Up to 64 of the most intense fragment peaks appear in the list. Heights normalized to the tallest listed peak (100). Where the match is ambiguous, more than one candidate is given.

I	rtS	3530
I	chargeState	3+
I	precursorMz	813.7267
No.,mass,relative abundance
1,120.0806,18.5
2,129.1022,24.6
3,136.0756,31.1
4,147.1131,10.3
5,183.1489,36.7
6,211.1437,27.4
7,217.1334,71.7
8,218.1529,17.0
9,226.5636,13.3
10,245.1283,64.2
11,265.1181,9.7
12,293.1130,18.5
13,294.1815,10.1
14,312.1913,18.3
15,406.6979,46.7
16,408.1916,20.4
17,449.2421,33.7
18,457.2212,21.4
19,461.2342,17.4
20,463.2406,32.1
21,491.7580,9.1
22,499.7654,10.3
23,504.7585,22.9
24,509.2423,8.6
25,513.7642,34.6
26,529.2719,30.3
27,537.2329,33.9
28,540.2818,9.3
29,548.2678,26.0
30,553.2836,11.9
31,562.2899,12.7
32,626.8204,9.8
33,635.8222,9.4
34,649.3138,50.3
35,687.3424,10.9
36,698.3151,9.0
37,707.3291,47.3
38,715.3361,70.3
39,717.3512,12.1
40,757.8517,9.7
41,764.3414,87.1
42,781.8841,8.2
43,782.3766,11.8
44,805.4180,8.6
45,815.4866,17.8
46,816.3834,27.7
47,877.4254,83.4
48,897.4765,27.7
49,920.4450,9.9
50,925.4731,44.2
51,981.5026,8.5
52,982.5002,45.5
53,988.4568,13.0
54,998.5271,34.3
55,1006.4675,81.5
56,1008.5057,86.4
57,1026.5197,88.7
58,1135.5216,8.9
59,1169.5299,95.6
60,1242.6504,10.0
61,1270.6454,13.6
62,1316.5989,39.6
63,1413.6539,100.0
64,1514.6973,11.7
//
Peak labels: y1 147.11, y5 461.23, y6 548.27, y7 649.31, y8 764.34, y9 877.43, y10 1006.47, y11 1169.53, y12 1316.60, y13 1413.65, y13(2+) 707.33, y14 1514.70, y14(2+) 757.85, b4 529.27, b6 715.34, b7(2+) 406.70, b8 925.47, b8(2+) 463.24, b9 1026.52, b9(2+) 513.76, b10(2+) 562.29, b11 1270.65, b11(2+) 635.82, b12(2+) 717.35, b13(2+) 781.88, y1-18 129.10, y10-18 988.46, b6-17 698.32, b9-18 1008.51, b9-18(2+) 504.76, b10-18(2+) 553.28, b11-18(2+) 626.82, a6 687.34, a8 897.48, a9 998.53, a11 1242.65, int(PL-28) 183.15, int(PL) 211.14, int(PF-28) 217.13, int(PF) 245.13, int(YE-28) 265.12, int(YE) 293.11, int(PLT-18) 294.18, int(PLT) 312.19, int(PFY) 408.19, int(TPFY) 509.24, int(PFYE) 537.23, immonium F 120.08, immonium Y 136.08
Candidate: RKEDGEPLTPFYEIDTSGGEAK (confident, 99%)
Elemental formula: C106H163N27O39 | Monoisotopic mass: 2438.1601 Da | Precursor mass error: -0.8 ppm | Share of listed intensity explained: 87% | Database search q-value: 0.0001 | Protein match: Dipeptidyl aminopeptidase/acylaminoacyl peptidase (Ferpe_1527, H9UDK2) | Position in protein: 88-109 | Protein's organism: Fervidobacterium pennivorans

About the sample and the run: Source organism: Fervidobacterium pennivorans DSM 9078. Recorded for this sample: strain: DSM 9078; genome: CP003260. Peptides were produced with trypsin as the protease. The experiment used Orbitrap Exploris 480 as its mass spectrometer.